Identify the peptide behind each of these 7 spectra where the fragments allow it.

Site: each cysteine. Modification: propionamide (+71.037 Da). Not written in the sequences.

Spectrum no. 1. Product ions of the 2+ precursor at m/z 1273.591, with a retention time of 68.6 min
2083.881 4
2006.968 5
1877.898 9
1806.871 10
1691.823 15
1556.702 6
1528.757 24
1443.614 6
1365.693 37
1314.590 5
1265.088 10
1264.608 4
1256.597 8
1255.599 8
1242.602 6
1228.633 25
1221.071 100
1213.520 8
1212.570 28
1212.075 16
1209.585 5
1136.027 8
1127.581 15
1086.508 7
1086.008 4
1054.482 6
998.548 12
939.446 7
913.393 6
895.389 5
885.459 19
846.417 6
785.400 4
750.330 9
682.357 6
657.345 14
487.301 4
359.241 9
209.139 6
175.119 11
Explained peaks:
175.119  y1 +R
657.345  y6
785.400  y7 +Q
1086.008  y19++
1264.608  p-H2O++
1265.088  p-NH3++
1086.508  y19++ M+1
Call: DFLPLETTNNNNNHHQPGAWAR, 60%

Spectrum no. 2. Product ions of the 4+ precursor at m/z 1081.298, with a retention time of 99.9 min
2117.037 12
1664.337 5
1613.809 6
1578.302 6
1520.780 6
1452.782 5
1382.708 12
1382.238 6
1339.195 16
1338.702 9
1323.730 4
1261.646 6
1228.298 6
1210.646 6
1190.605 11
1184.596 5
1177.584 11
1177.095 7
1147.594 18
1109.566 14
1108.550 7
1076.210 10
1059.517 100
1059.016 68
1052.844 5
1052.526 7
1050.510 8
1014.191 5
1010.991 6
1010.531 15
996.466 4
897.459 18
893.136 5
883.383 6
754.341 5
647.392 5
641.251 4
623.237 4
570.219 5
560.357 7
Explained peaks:
897.459  y7
1147.594  y9 +HL
1261.646  y10 +N
2117.037  y18
1059.016  y18++
1108.550  y19++ +V
1338.702  y23++
1109.566  y29+++
570.219  b5
641.251  b6 +A
754.341  b7 +L
883.383  b8 +E
996.466  b9 +L
1050.510  y18-NH3++
560.357  int. PLIHV
1059.517  y18++ M+1
1339.195  y23++ M+1
Call: FGYSDALELTADYLSPLIHVPPGCSTELNHLGYQFVQR, 90%
Protein match: Mitochondrial Rho GTPase 2 (RHOT2, Q8IXI1) | Location: 274-311

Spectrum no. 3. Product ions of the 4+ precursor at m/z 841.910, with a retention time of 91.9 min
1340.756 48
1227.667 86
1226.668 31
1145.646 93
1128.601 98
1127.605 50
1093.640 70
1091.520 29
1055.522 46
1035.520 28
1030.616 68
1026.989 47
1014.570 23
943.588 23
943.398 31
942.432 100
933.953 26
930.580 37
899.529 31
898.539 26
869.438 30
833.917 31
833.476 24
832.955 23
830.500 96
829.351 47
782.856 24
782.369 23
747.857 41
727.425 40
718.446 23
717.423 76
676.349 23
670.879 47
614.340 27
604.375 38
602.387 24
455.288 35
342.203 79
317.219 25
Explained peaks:
604.375  y5
930.580  y8 +NVL
1093.640  y9 +Y
833.917  y14++
869.438  y15++ +A
933.953  y16++ +E
1026.989  y18++ +GE
1091.520  y19++ +E
829.351  b7
942.432  b8 +L
1055.522  b9 +L
342.203  int. DLL
Call: FNHSVEDLLQEGEEADDDDIYNVLSTLKR, 90%
Protein match: Cohesin subunit SA-1 (STAG1, Q8WVM7) | Location: 669-697

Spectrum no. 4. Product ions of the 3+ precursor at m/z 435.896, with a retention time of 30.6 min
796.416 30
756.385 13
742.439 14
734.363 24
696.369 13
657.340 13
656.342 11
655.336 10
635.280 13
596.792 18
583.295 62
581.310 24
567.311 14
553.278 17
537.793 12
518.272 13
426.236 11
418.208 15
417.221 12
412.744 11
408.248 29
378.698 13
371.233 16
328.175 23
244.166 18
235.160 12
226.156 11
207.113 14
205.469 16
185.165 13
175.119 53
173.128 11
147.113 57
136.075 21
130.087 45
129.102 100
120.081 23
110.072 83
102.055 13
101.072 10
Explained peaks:
175.119  y1 +R
583.295  y5
696.369  y6 +L
417.221  y7++ +H
553.278  y10++ +SGQ
596.792  y11++ +S
173.128  a2
101.072  immonium Q
110.072  immonium H
Call: ISSGQHLPHSSR, 99%
Protein match: Actin remodeling regulator NHS (NHS, Q6T4R5) | Location: 875-886

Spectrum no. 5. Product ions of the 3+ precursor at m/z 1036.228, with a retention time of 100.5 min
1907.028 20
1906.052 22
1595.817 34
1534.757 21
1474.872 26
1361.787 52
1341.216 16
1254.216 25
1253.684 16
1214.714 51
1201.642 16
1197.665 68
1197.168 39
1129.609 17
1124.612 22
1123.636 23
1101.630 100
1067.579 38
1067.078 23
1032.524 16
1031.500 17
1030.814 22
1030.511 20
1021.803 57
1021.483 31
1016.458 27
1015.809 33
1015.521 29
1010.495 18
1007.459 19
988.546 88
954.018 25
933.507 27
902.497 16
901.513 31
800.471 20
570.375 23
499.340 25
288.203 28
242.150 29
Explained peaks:
499.340  y4
570.375  y5 +A
800.471  y7 +TE
901.513  y8 +T
988.546  y9 +S
1101.630  y10 +L
1214.714  y11 +I
1361.787  y12 +F
1474.872  y13 +L
1906.052  y17
1067.078  y19++ +NI
1123.636  y20++ +L
1197.168  y21++ +F
1253.684  y22++ +I
242.150  b3 +ALG
1201.642  b11
1197.665  y11-NH3
1067.579  y19++ M+1
Call: ALGANCIFLNITNSELFILSTTEAPVKR, 99%
Protein match: RNA-binding protein FXR2 (FXR2, P51116) | Location: 163-190

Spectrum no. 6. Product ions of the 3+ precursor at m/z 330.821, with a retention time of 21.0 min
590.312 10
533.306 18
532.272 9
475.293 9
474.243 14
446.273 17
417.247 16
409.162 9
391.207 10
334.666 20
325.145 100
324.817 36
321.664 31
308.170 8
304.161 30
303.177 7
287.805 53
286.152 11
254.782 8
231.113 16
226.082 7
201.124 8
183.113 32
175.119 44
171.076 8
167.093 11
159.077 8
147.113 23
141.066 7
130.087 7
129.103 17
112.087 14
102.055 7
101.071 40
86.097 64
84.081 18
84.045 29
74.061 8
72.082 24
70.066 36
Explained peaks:
175.119  y1 +R
417.247  y3 +EL
532.272  y4 +D
324.817  p-H2O+++
325.145  p-NH3+++
84.045  immonium E-H2O
86.097  immonium L/I
101.071  immonium Q
102.055  immonium E
112.087  immonium R-NH3
Call: SQENDELR, 60%

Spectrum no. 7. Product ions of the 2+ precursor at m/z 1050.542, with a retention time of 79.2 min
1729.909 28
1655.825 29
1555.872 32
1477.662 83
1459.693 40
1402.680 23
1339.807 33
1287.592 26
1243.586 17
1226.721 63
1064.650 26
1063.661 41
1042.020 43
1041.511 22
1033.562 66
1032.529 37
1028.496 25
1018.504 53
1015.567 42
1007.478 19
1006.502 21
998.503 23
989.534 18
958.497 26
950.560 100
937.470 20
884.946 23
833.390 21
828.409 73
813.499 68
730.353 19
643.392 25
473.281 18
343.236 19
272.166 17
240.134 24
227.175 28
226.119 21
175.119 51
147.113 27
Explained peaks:
175.119  y1 +R
473.281  y4 +AIN
643.392  y6 +GL
813.499  y8 +GL
950.560  y9 +H
1063.661  y10 +I
1226.721  y11 +Y
1339.807  y12 +I
1555.872  y14 +SE
1729.909  y15 +C
1287.592  b11
1042.020  p-NH3++
Call: GQNACSEIYIHGLGLAINR, 99%
Protein match: Ribonuclease P protein subunit p20 (POP7, O75817) | Location: 62-80

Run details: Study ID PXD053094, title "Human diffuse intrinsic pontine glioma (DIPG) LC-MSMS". Species sampled: Homo sapiens. The sample: material: anti-Flag immunoprecipitate from whole-cell lysate; extract: Flag affinity pull-down, SDS-PAGE gel bands. Cleavage enzyme: trypsin. Acquisition: HCD on Q Exactive HF.